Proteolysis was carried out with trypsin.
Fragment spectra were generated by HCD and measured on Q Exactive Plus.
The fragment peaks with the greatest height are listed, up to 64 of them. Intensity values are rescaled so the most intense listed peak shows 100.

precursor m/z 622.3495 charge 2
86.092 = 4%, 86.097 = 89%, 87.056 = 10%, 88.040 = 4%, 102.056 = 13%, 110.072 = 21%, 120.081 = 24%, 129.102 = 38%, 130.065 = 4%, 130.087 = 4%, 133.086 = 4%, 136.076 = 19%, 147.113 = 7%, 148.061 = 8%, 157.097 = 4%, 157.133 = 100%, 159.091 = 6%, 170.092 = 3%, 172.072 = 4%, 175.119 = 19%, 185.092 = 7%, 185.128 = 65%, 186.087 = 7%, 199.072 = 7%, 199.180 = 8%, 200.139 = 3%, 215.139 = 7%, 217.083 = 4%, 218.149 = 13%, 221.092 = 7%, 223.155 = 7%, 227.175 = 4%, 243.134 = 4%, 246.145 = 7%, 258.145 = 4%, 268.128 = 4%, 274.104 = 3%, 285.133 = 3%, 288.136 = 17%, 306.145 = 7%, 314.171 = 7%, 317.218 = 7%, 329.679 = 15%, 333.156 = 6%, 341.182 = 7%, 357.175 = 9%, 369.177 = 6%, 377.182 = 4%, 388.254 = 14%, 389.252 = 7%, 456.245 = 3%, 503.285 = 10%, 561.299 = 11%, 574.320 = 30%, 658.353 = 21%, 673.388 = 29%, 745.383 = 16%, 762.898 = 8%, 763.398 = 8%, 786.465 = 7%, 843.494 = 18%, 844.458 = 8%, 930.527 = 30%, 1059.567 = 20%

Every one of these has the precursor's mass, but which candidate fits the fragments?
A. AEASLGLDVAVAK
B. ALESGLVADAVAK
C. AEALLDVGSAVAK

Candidate B. b and y ions with a match: 4 for A, 13 for B and 4 for C.

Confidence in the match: almost certain, 99%
Explained peaks:
157.133 → a2
86.097 → L/I immonium
185.128 → b2
129.102 → y1-H2O
574.320 → y6
930.527 → y10
673.388 → y7
1059.567 → y11
843.494 → y9
388.254 → y4
218.149 → y2
102.056 → E immonium
503.285 → y5
357.175 → int(VADA)
314.171 → b3
786.465 → y8
199.072 → int(ES-H2O)
215.139 → int(LE-CO)
147.113 → y1
317.218 → y3
258.145 → int(SGL)
243.134 → int(LE)
130.087 → y1-NH3
217.083 → int(ES)
88.040 → D immonium
200.139 → y2-H2O
274.104 → int(ESG)
Probable second peptide in the scan: NGDASEIKGELKPSTLVSPGDTIR (4+, m/z 621.83): b2 172.072, y1 175.119, y3 389.252, y5 561.299, y6 658.353, y7 745.383, y8 844.458